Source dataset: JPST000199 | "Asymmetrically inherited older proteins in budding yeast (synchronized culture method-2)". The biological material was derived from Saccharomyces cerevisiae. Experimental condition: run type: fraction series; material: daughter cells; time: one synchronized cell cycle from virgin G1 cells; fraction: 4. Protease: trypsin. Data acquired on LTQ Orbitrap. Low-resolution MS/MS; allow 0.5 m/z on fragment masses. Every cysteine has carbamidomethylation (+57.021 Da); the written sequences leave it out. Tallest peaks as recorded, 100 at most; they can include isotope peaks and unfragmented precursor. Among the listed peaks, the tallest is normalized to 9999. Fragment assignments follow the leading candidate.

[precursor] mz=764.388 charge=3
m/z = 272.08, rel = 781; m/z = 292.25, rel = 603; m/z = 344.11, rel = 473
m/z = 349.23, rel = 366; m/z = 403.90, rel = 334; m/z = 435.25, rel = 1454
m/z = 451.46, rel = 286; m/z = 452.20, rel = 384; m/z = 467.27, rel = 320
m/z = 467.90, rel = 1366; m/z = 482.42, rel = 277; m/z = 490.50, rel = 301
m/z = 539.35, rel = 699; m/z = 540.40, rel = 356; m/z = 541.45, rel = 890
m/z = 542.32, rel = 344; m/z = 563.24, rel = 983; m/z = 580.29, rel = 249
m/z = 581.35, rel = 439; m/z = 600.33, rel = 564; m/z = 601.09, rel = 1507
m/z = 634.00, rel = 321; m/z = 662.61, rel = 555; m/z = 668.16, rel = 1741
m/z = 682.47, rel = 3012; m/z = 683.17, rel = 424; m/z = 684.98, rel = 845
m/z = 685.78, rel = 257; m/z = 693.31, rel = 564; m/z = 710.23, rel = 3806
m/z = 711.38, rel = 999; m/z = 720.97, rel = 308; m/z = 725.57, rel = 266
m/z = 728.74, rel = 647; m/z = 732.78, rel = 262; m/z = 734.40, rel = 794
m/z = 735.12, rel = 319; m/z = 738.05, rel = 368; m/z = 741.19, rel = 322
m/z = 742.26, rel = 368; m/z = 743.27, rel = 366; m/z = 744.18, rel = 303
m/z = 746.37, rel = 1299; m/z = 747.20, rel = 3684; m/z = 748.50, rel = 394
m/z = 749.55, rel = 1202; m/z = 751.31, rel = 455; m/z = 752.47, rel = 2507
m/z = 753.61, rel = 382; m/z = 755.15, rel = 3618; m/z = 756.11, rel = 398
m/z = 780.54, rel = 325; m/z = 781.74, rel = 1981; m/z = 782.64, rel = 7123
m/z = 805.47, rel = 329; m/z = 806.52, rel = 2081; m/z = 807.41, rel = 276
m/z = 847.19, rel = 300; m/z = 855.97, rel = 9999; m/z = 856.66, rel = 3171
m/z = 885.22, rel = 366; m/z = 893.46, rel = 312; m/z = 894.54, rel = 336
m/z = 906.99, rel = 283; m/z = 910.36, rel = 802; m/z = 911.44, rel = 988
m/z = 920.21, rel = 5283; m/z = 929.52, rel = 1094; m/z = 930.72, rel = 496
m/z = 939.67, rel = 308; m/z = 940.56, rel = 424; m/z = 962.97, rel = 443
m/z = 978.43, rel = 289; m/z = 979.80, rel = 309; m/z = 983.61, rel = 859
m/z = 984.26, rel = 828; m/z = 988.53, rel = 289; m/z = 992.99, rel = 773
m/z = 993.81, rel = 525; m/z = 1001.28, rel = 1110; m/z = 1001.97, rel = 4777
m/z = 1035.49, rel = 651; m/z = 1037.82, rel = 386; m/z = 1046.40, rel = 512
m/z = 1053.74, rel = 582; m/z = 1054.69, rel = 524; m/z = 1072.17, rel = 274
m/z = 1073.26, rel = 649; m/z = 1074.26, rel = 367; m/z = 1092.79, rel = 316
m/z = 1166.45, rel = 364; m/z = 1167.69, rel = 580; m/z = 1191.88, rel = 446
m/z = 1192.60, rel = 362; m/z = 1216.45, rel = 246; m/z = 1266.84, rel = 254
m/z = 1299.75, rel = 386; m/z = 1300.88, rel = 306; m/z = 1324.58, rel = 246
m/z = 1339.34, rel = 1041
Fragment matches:
  806.52 y7
  940.56 y8
  601.09 y10++
  682.47 y11++
  747.20 y12++
  782.64 y13++
  920.21 y15++
  1001.97 y16++
  668.16 y16+++
  272.08 b2-H2O
  435.25 b3-H2O
  710.23 b5-H2O
  910.36 b7-H2O
  563.24 b4-H2O or y5-H2O
  855.97 y14++ or b13++
  711.38 b5-H2O M+1
  807.41 y7 M+1
Interpretation: ECYQFAEYLFK(+6)PQLISDK(+6) (99%)
Modifications: a heavy SILAC label on K11 and a heavy SILAC label on K18
Theoretical neutral mass: 2290.1383 Da
Bond coverage: 8 of 17
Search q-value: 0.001
Taxon: Saccharomyces cerevisiae
Measured neutral mass: 2290.142 Da
Residues whose order the peaks leave open: E1-C2, Q4-F5, L9-F10, P12-K18